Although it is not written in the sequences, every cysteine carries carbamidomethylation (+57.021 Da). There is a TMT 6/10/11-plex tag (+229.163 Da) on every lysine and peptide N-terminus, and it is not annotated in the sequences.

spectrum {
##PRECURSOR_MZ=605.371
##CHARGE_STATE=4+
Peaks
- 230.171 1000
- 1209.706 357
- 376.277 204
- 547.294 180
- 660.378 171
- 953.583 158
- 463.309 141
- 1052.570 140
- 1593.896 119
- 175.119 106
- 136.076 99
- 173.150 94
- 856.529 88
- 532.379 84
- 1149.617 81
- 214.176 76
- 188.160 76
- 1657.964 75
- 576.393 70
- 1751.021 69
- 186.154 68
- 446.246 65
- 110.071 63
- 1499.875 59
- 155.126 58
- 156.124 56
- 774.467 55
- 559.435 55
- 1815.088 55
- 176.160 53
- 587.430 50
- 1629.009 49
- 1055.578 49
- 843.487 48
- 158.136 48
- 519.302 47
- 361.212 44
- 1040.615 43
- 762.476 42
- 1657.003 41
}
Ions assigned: 230.17 intact tag, 376.28 y1, 463.31 y2, 576.39 y3, 559.44 a1, 587.43 b1, 1629.01 a8, 762.48 y4, 1657.00 b8
Peptide: KAQQQKQEWLSK (prob. 90%)
Calculated mass: 2417.4566 Da
Intensity explained: 37%
Bond coverage: 5 of 11
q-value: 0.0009
Source protein: Thioredoxin domain-containing protein 9 (TXNDC9, O14530)
Protein's organism: Homo sapiens
Neutral mass: 2417.455 Da

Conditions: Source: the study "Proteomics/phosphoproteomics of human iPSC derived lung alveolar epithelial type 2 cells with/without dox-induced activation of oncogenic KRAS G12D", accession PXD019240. The sample was sourced from Homo sapiens. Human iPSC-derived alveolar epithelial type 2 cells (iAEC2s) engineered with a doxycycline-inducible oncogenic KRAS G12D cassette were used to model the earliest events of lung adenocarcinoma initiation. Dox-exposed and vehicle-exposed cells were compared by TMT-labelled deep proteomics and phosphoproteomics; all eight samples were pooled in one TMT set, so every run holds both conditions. Sample details: strain: iPSC line with NKX2-1 GFP and SFTPC tdTomato reporters; material: iPSC-derived alveolar epithelial type 2 cells; genotype: doxycycline-inducible KRAS G12D in AAVS1; extract: whole proteome; tmt mix: doxycycline vs vehicle. The digest was prepared with trypsin. Tandem mass spectra were obtained on Q Exactive HF-X. Multiply charged fragments may be listed at their singly charged m/z, since the data were charge-deconvoluted.